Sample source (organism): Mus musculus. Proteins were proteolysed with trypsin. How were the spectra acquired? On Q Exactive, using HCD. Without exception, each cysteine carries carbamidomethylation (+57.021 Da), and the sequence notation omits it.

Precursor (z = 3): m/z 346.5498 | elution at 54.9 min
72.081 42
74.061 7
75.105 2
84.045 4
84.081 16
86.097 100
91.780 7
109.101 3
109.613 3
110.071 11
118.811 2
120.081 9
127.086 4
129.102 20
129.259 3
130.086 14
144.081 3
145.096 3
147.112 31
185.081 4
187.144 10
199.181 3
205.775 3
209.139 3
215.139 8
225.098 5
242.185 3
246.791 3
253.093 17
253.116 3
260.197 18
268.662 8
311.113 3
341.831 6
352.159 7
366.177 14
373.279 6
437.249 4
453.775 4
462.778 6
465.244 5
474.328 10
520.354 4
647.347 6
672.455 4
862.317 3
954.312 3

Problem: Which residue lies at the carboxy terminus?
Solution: K = lysine.

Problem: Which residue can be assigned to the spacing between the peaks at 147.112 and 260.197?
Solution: The difference is 113.085, which corresponds to leucine or isoleucine (L/I), residue mass 113.084.

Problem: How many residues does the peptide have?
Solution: Its length is 9 residues.

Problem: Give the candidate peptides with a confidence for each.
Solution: LDHVVTIIK (confident)

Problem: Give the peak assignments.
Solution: Imm-V at 72.08 | y1++ at 74.06 | Imm-K-NH3 at 84.08 | Imm-L/I at 86.10 | Imm-H at 110.07 | y1-H2O+ at 129.10 | y1-NH3+ at 130.09 | y1+ at 147.11 | y3++ at 187.14 | int TI at 215.14 | int DH-CO at 225.10 | y2-H2O+ at 242.19 | int DH at 253.09 | y2+ at 260.20 | int DHV at 352.16 | b3+ at 366.18 | y3+ at 373.28 | a4+ at 437.25 | y8-H2O++ at 453.78 | y8++ at 462.78 | b4+ at 465.24 | y4+ at 474.33 | b6-H2O+ at 647.35

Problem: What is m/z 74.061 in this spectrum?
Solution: The ion y1++ gives the peak at m/z 74.061; it corresponds to the last residue (K), charge 2+.

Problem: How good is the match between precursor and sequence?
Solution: Computed m/z 346.5500, giving -0.5 ppm error.